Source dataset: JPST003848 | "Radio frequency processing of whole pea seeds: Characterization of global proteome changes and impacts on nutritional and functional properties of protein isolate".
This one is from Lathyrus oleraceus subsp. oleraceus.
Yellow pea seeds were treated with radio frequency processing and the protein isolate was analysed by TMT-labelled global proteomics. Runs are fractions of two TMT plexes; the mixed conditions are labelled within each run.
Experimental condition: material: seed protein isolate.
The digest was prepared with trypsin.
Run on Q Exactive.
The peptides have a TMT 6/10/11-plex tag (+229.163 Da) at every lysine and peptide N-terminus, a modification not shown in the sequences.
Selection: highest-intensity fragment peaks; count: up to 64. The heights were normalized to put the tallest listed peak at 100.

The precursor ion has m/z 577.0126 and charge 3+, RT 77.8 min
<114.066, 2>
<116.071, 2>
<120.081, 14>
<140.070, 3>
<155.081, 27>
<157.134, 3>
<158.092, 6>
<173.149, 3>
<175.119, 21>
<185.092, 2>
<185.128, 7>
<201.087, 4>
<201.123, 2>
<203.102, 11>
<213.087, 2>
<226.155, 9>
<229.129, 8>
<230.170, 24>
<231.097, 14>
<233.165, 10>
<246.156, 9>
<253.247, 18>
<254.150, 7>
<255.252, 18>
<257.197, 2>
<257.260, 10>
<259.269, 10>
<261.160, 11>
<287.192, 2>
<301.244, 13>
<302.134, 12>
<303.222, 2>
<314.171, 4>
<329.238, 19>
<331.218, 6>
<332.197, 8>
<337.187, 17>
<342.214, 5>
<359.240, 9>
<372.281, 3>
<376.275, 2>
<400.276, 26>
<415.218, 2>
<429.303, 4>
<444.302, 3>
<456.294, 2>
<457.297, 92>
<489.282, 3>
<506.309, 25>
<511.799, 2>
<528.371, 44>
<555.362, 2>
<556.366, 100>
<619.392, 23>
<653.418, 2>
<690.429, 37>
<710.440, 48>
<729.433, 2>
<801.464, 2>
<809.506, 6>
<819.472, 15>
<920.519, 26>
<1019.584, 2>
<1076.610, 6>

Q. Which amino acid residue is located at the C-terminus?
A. Arginine (R)

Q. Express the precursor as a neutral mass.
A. Using (m/z − 1.00728) × 3, the mass is 1728.016 Da.

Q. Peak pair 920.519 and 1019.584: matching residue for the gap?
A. The gap equals 99.065 and corresponds to valine (V), which has a residue mass of 99.068.

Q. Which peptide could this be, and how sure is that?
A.
- VAGVPGVTEALFLAR: very strong, 99%

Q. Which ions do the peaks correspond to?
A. 175.12 -> y1, 246.16 -> y2, 359.24 -> y3, 506.31 -> y4, 619.39 -> y5, 690.43 -> y6, 819.47 -> y7, 920.52 -> y8, 1019.58 -> y9, 1076.61 -> y10, 329.24 -> b1, 400.28 -> b2, 457.30 -> b3, 556.37 -> b4, 653.42 -> b5, 710.44 -> b6, 809.51 -> b7, 158.09 -> y1-NH3, 229.13 -> y2-NH3, 342.21 -> y3-NH3, 489.28 -> y4-NH3, 801.46 -> y7-H2O, 301.24 -> a1, 372.28 -> a2, 429.30 -> a3, 528.37 -> a4, 155.08 -> internal PG, 157.13 -> internal AL-CO, 185.13 -> internal AL, 201.09 -> internal EA, 201.12 -> internal VT, 203.10 -> internal TE-CO, 213.09 -> internal TE-H2O, 231.10 -> internal TE, 233.17 -> internal LF-CO, 254.15 -> internal GVP, 261.16 -> internal LF, 302.13 -> internal TEA, 314.17 -> internal EAL, 332.20 -> internal ALF, 415.22 -> internal TEAL, 120.08 -> Imm-F, 230.17 -> whole tag